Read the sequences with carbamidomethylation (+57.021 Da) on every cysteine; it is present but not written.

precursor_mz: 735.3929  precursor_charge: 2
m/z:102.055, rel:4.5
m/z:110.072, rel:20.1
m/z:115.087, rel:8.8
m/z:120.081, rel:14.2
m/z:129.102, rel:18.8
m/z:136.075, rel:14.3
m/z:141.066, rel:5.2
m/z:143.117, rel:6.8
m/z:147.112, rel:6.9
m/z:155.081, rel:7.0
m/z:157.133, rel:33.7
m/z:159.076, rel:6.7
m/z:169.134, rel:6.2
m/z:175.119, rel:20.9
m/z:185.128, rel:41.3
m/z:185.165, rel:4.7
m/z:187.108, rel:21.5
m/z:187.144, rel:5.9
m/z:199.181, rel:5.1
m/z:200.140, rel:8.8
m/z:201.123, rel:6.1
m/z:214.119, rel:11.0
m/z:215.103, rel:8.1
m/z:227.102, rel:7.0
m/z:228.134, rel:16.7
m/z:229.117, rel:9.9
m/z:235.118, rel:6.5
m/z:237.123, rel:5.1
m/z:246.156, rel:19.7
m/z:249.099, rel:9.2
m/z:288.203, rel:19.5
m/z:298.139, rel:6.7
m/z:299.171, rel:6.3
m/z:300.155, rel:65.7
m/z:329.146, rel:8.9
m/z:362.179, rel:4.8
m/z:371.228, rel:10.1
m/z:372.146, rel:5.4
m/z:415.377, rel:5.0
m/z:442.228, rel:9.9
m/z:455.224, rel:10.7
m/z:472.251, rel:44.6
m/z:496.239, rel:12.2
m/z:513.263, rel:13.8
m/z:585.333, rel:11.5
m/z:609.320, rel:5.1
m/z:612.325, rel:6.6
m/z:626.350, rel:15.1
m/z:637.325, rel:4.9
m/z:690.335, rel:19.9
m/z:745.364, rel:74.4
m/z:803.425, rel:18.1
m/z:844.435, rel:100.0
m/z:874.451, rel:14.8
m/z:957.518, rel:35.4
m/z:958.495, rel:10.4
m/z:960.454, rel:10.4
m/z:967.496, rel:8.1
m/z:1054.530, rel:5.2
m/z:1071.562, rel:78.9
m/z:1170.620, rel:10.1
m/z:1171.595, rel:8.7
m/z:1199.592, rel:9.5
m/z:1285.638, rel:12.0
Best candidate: ALDVNIVCIPEAR
Confidence: 99%
Also possible: none
Modifications: only the fixed ones; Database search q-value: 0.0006; Protein: Adenine phosphoribosyltransferase (apt, E6MEH9); Protein positions: 46-58; Taxon: Pseudoramibacter alactolyticus; Residues the ladder does not order: A1-L2, P10-E11
Assignments: y(7) at 844.44, y(9) at 1071.56, y(6) at 745.36, b(3) at 300.16, y(4) at 472.25, b(2) at 185.13, y(8) at 957.52, a(2) at 157.13, internal DV-CO at 187.11, y(1) at 175.12, y(2) at 246.16, internal NI at 228.13, b(6) at 626.35, b(5) at 513.26, b(5)-NH3 at 496.24, y(5) at 585.33, internal VN at 214.12, y(4)-NH3 at 455.22, y(10) at 1170.62, internal LDVN at 442.23, internal LD at 229.12, internal DVN at 329.15, internal NI-CO at 200.14, internal DV at 215.10, internal PE at 227.10, internal PEA at 298.14, internal LD-CO at 201.12, y(9)-NH3 at 1054.53, b(6)-NH3 at 609.32, immonium E at 102.06

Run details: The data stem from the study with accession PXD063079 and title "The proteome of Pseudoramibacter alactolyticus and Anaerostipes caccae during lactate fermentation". Organisms in this study: Anaerostipes caccae and Pseudoramibacter alactolyticus. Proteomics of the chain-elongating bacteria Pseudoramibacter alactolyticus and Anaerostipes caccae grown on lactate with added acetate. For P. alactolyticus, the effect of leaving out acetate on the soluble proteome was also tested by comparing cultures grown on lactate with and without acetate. Recorded for this sample: material: cells; time: mid-exponential phase. Cleaved with trypsin. Instrument: Q Exactive, HCD.